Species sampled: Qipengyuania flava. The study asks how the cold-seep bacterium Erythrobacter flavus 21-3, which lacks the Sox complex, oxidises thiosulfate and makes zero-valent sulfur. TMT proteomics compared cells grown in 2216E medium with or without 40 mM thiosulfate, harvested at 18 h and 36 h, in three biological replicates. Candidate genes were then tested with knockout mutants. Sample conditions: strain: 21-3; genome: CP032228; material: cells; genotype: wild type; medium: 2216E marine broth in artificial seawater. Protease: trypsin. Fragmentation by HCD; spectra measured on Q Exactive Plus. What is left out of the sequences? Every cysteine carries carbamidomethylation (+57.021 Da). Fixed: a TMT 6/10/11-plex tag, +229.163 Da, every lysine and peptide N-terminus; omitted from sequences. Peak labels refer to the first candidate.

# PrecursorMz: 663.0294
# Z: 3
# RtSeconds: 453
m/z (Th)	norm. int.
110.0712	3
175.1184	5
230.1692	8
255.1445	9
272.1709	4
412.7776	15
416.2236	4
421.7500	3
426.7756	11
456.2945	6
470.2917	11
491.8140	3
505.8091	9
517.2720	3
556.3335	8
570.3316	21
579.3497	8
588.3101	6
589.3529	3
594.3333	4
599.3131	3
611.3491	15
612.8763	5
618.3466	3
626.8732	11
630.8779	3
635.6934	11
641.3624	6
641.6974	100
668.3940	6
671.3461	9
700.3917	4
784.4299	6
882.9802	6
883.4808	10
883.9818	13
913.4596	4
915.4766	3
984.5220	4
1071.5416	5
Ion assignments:
641.6974 precursor-CH4SO+++
570.3316 b7++
470.2917 b5++
426.7756 b4++
626.8732 b8++
505.8091 b6++
255.1445 y2-NH3
671.3461 y7-CH4SO
230.1692 tag ion
784.4299 y8-CH4SO
588.3101 y6
175.1184 y1
1071.5416 y11-CH4SO
416.2236 y4
272.1709 y2
700.3917 b9++
110.0712 H immonium
517.2720 y5
Peptide call: KAGHSAELM[Oxidation]ATGSPR (firm)
Calculated monoisotopic mass: 1986.0722 Da | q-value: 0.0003 | Order not shown by the fragments: K1-H4, G12-S13